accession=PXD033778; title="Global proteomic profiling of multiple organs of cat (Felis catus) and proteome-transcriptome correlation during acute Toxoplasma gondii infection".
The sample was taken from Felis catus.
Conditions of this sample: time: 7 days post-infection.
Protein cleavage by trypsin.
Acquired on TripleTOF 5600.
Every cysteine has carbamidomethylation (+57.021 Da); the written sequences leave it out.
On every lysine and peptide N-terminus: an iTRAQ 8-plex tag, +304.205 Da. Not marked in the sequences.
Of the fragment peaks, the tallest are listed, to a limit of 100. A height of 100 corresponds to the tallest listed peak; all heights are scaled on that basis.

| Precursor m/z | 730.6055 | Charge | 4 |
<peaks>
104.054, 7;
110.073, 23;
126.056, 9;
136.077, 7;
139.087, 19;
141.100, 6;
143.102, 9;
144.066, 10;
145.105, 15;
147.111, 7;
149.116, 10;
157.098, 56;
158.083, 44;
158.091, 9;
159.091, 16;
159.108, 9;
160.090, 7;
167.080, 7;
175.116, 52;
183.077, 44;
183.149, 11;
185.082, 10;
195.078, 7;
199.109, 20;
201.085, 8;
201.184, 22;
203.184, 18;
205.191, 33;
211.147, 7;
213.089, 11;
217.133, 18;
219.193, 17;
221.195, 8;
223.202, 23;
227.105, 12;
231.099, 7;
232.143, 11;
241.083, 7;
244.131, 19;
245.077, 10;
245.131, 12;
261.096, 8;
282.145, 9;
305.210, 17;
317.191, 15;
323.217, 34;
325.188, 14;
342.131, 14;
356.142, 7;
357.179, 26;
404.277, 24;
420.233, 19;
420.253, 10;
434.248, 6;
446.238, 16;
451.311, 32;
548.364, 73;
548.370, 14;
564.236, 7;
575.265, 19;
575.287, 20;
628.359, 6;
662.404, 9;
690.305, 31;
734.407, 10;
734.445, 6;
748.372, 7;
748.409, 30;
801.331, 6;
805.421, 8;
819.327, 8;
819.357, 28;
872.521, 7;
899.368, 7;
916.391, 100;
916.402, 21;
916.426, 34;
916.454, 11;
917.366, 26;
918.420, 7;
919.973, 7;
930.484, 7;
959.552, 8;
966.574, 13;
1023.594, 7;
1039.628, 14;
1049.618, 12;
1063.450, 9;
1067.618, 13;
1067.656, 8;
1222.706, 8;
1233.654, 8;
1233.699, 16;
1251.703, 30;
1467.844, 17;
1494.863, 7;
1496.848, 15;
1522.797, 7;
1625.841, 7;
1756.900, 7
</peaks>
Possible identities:
#1 DKNTPSPFMETFPEDEEAAR	99%
Chemical formula: C113[13C]14H195N31[15N]2O43S | Matched intensity: 25% | Bonds covered: 13 of 19 | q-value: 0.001 | Source protein: Glutamate--cysteine ligase (GCLC, A0ABI7ZAQ6) | Neutral mass: 2918.393 Da | Order not shown by the fragments: K2-N3, P5-S6, P7-F8, M9-T11
Ions assigned:
y1: 175.116
y3: 317.191
y4: 446.238
y5: 575.287
y6: 690.305
y7: 819.357
y8: 916.402
y9: 1063.450
b1: 420.233
b3: 966.574
b4: 1067.618
b6: 1251.703
b8^2+: 748.409
y1-17: 158.091
y7-18: 801.331
y8-17: 899.368
b4-18: 1049.618
b6-18: 1233.699
b9-17^2+: 805.421
b11-18^2+: 919.973
a4: 1039.628
internal PSP: 282.145
M immonium: 104.054
intact tag: 305.210